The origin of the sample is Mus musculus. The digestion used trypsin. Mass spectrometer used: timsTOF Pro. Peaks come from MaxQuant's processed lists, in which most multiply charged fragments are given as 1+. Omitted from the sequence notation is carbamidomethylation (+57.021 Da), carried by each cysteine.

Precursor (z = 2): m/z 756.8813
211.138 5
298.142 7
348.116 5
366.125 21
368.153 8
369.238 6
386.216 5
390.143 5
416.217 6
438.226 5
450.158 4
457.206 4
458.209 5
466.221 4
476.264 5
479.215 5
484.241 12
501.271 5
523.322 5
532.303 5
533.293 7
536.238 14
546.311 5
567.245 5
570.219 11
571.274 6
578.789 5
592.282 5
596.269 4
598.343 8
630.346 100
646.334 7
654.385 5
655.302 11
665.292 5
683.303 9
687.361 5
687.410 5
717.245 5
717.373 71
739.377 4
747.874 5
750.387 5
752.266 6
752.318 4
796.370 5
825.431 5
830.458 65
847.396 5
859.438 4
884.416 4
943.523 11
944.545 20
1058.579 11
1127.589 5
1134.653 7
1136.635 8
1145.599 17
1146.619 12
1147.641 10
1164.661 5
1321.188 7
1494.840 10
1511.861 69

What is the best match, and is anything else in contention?
GFYSDILSPGTLDK [99%]

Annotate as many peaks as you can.
476.264 (y4); 533.293 (y5 +G); 630.346 (y6 +P); 717.373 (y7 +S); 830.458 (y8 +L); 1058.579 (y10 +DI); 1145.599 (y11 +S); 570.219 (b5); 683.303 (b6 +I); 1127.589 (y11-H2O); 646.334 (y12-NH3^2); 665.292 (b6-H2O); 747.874 (parent-H2O^2); 479.215 (internal YSDI); 484.241 (internal PGTLD)

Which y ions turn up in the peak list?
y4, y5, y6, y7, y8, y10 and y11.

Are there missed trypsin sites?
No missed cleavages.

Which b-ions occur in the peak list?
b5 and b6.

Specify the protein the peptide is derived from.
Dynein axonemal heavy chain 1 (Dnah1, E9Q8T7), residues 81 to 94.